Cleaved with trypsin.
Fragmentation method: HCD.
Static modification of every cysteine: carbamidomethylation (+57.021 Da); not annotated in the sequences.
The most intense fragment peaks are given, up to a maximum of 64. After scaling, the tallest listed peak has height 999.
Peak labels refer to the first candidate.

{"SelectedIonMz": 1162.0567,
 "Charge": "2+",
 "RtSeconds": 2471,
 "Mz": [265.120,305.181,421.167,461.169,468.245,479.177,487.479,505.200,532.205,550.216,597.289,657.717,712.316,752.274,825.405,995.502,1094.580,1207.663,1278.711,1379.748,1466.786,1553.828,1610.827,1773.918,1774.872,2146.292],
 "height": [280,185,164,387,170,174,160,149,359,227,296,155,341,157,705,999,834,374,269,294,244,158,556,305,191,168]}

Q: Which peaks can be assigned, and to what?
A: 995.502 is y9; 1094.580 is y10; 825.405 is y7; 1610.827 is y16; 461.169 is b4-H2O; 1207.663 is y11; 532.205 is b5-H2O; 712.316 is y6; 1773.918 is y17; 597.289 is y5; 1379.748 is y13; 265.120 is a2; 1278.711 is y12; 1466.786 is y14; 550.216 is b5; 305.181 is y3; 479.177 is b4; 468.245 is y4; 1553.828 is y15; 752.274 is b7-H2O

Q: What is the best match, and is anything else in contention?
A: EYADAYGSSTAIVGILDEYTGK - very strong, 99%

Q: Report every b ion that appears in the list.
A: b4 and b5.

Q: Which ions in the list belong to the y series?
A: y3, y4, y5, y6, y7, y9, y10, y11, y12, y13, y14, y15, y16 and y17.